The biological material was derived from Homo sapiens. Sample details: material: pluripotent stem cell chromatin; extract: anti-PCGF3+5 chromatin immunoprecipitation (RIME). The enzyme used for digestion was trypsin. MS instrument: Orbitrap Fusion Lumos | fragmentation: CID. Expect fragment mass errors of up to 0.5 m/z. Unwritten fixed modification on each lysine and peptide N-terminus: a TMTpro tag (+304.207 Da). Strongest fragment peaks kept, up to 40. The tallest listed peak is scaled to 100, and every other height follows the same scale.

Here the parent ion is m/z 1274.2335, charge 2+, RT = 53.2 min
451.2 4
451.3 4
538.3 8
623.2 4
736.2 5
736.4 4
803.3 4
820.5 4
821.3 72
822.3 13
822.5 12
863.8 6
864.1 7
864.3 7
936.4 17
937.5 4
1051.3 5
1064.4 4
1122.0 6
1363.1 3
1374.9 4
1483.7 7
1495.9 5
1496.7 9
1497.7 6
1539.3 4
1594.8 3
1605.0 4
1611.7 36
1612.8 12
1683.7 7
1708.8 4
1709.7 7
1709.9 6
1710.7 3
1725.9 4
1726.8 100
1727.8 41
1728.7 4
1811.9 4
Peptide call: NGFIQSLKDDPSVSK [firm]
Modifications: only the fixed ones | Monoisotopic mass: 2546.4526 Da | Explained intensity: 84% | Bond coverage: 9 of 14 | From protein: Immunoglobulin G-binding protein A (spa, P38507) | Protein positions: 297-311 | Measured neutral mass: 2546.452 Da
Fragment matches: 451.2 y_1 | 538.3 y_2 | 623.2 b_3 | 736.2 b_4 | 803.3 y_5-H2O | 821.3 y_5 | 822.3 y_5 M+1 | 863.8 b_10++ | 864.3 b_5 | 936.4 y_6 | 937.5 y_6 M+1 | 1051.3 y_7 | 1064.4 b_7 | 1483.7 y_8 | 1496.7 b_8 | 1497.7 b_8 M+1 | 1594.8 b_9-NH3 | 1611.7 b_9 | 1612.8 b_9 M+1 | 1683.7 y_10 | 1708.8 b_10-H2O | 1709.7 b_10-NH3 | 1726.8 b_10 | 1727.8 b_10 M+1 | 1811.9 y_11